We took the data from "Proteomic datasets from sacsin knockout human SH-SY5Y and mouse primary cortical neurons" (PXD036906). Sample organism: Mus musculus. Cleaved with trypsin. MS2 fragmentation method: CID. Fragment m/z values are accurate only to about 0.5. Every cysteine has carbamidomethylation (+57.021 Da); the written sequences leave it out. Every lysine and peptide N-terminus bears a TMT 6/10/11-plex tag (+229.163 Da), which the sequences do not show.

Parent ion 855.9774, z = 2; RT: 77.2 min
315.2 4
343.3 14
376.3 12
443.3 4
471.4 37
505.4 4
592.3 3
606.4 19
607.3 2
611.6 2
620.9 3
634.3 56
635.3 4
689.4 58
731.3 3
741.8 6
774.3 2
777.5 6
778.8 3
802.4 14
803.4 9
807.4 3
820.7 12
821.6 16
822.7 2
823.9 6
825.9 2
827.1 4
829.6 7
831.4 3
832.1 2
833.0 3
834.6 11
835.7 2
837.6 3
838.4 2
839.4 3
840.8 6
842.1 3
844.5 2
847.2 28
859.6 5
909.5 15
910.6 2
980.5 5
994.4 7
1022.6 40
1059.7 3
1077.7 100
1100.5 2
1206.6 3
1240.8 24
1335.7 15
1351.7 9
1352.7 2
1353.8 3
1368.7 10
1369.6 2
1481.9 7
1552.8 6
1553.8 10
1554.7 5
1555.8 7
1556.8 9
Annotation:
315.2  a(1)
343.3  b(1)
376.3  y(1)
443.3  a(2)
471.4  b(2)
505.4  y(2)
592.3  y(3)
606.4  a(3)
620.9  y(9)++
634.3  b(3)
635.3  b(3) isotope
689.4  y(4)
802.4  b(5)
803.4  b(5) isotope
847.2  parent-H2O++
859.6  b(6)
909.5  y(6)
910.6  y(6) isotope
980.5  y(7)
1022.6  b(7)
1059.7  y(8)-H2O
1077.7  y(8)
1206.6  b(9)
1240.8  y(9)
1335.7  b(10)
1351.7  y(10)-NH3
1352.7  y(10)-NH3 isotope
1368.7  y(10)
1369.6  y(10) isotope
Candidate sequences: {"LQYPAGYPSEK": "very strong, 99%"}
Modifications: only the fixed ones
Calculated mass: 1709.9394 Da
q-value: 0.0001
Species: Mus musculus